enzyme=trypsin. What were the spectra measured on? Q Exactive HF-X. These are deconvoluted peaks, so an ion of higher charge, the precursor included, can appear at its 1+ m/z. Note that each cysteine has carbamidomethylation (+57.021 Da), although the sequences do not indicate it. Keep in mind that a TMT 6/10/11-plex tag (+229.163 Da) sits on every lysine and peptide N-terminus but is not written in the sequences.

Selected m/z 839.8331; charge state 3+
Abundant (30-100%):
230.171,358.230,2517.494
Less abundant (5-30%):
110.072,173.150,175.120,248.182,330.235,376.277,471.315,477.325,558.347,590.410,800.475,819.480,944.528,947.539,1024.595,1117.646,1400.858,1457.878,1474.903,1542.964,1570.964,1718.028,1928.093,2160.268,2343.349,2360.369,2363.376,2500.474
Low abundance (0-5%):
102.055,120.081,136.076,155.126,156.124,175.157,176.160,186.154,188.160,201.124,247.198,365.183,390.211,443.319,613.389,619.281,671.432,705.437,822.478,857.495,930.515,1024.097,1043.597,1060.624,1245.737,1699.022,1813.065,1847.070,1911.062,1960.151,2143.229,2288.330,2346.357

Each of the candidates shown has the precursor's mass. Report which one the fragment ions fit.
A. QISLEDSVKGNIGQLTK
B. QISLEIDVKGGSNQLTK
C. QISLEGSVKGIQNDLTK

Answer: C

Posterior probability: 99%
Peak annotations:
102.055	imm(E)
201.124	internal-IS
230.171	intact tag
330.235	a1
358.230	b1
376.277	y1
443.319	a2
471.315	b2
477.325	y2
558.347	b3
590.410	y3
671.432	b4
705.437	y4
800.475	b5
819.480	y5
857.495	b6
930.515	y6-NH3
944.528	b7
947.539	y6
1024.097	y15++
1024.595	y15++ isotope
1043.597	b8
1060.624	y7
1117.646	y8
1400.858	b9
1457.878	b10
1474.903	y9
1542.964	a11
1570.964	b11
1699.022	b12
1718.028	y12
1813.065	b13
1847.070	y13
1911.062	b14-NH3
1928.093	b14
1960.151	y14
2143.229	y16-NH3
2160.268	y16
2517.494	precursor